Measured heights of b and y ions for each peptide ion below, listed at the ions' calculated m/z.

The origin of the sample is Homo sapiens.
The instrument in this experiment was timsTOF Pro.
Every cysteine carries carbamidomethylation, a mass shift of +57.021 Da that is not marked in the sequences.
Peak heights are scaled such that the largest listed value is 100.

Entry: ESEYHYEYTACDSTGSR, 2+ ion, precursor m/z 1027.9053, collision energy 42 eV
x: 346.124; rel: 100; assignment: b(3)
x: 507.252; rel: 77; assignment: y(5)
x: 622.279; rel: 45; assignment: y(6)
x: 646.247; rel: 64; assignment: b(5)
x: 809.310; rel: 42; assignment: b(6)
x: 853.347; rel: 32; assignment: y(8)
x: 954.395; rel: 63; assignment: y(9)
x: 1117.458; rel: 46; assignment: y(10)
x: 1246.500; rel: 18; assignment: y(11)
x: 1273.501; rel: 44; assignment: b(10)

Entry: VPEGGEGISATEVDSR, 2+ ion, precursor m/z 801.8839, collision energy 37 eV
x: 326.171; rel: 88; assignment: b(3)
x: 440.214; rel: 41; assignment: b(5)
x: 476.246; rel: 100; assignment: y(4)
x: 569.257; rel: 71; assignment: b(6)
x: 626.278; rel: 96; assignment: b(7)
x: 739.362; rel: 94; assignment: b(8)
x: 826.394; rel: 22; assignment: b(9)
x: 864.406; rel: 72; assignment: y(8)
x: 897.431; rel: 98; assignment: b(10)
x: 1034.511; rel: 82; assignment: y(10)
x: 1163.554; rel: 51; assignment: y(11)
x: 1406.639; rel: 71; assignment: y(14)

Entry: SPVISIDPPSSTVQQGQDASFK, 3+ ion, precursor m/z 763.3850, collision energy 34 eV
x: 381.213; rel: 62; assignment: y(3)
x: 397.245; rel: 82; assignment: b(4)
x: 484.277; rel: 46; assignment: b(5)
x: 695.336; rel: 84; assignment: y(6)
x: 712.388; rel: 51; assignment: b(7)
x: 740.357; rel: 8; assignment: y(14)++
x: 752.357; rel: 51; assignment: y(7)
x: 788.884; rel: 45; assignment: y(15)++
x: 809.440; rel: 100; assignment: b(8)
x: 880.416; rel: 69; assignment: y(8)
x: 906.493; rel: 39; assignment: b(9)
x: 993.525; rel: 45; assignment: b(10)
x: 1008.474; rel: 61; assignment: y(9)
x: 1107.543; rel: 24; assignment: y(10)
x: 1181.605; rel: 75; assignment: b(12)
x: 1208.591; rel: 63; assignment: y(11)

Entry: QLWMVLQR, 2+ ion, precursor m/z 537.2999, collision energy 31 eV
x: 303.178; rel: 34; assignment: y(2)
x: 416.262; rel: 39; assignment: y(3)
x: 515.330; rel: 100; assignment: y(4)
x: 646.370; rel: 37; assignment: y(5)
x: 832.450; rel: 36; assignment: y(6)
x: 945.534; rel: 26; assignment: y(7)

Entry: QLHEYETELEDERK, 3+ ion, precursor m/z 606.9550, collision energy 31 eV
x: 303.214; rel: 27; assignment: y(2)
x: 338.667; rel: 35; assignment: y(5)++
x: 379.209; rel: 18; assignment: b(3)
x: 395.209; rel: 29; assignment: y(6)++
x: 432.257; rel: 32; assignment: y(3)
x: 451.206; rel: 34; assignment: b(7)++
x: 508.251; rel: 19; assignment: b(4)
x: 515.727; rel: 3; assignment: b(8)++
x: 547.283; rel: 28; assignment: y(4)
x: 671.315; rel: 18; assignment: b(5)
x: 676.326; rel: 100; assignment: y(5)
x: 720.828; rel: 15; assignment: y(11)++
x: 789.358; rel: 28; assignment: y(12)++
x: 789.410; rel: 39; assignment: y(6)
x: 800.357; rel: 41; assignment: b(6)
x: 836.876; rel: 24; assignment: b(13)++
x: 845.900; rel: 14; assignment: y(13)++
x: 901.405; rel: 13; assignment: b(7)
x: 918.453; rel: 32; assignment: y(7)
x: 1019.500; rel: 21; assignment: y(8)
x: 1030.448; rel: 19; assignment: b(8)
x: 1143.532; rel: 10; assignment: b(9)
x: 1148.543; rel: 16; assignment: y(9)
x: 1311.606; rel: 11; assignment: y(10)